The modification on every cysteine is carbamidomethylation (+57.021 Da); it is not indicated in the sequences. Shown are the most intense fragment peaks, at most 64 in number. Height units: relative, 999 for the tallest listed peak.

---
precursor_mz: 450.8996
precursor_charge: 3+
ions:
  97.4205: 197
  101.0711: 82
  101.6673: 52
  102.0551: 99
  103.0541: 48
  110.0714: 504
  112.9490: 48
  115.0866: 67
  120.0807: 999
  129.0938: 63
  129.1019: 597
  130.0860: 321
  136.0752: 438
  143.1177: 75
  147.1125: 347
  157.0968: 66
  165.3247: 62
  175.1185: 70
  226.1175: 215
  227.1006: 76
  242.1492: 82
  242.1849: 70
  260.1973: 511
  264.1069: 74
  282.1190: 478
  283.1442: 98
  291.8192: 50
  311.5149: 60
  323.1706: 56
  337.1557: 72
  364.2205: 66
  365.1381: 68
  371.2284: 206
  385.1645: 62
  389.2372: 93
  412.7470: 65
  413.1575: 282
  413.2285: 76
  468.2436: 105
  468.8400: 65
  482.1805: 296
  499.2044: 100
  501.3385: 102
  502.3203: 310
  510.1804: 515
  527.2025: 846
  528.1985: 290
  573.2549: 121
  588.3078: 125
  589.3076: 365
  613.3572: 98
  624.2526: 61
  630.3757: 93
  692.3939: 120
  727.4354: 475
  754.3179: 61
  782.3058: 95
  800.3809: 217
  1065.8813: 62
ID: SGHMNPPQIQ(deam)LK, 98%
Mods: deamidation on Q10
Molecular formula: C58H95N17O18S
Monoisotopic mass: 1349.6762 Da
Error: +0.6 ppm
Explained intensity: 61%
Order not fixed by the main ion series: S1-H3
Matched peaks:
immonium Q	101.07
immonium H	110.07
y1-H2O	129.10
y1-NH3	130.09
y1	147.11
int(PQ)	226.12
int(QI)	242.15
y2-H2O	242.18
y2	260.20
b5 2+	264.11
b3	282.12
int(PPQ)	323.17
y6 2+	364.22
y3-H2O	371.23
a4	385.16
y3	389.24
y7 2+	412.75
b4	413.16
int(PQIQ(deam))	468.24
a5	499.20
y4	502.32
b5-NH3	510.18
b5	527.20
b5 13C	528.20
y5-NH3	613.36
b6	624.25
y5	630.38
y6	727.44

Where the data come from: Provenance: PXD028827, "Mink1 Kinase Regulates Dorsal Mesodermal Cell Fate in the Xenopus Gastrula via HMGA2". Sample origin: Xenopus tropicalis. Instrument = LTQ Orbitrap Elite.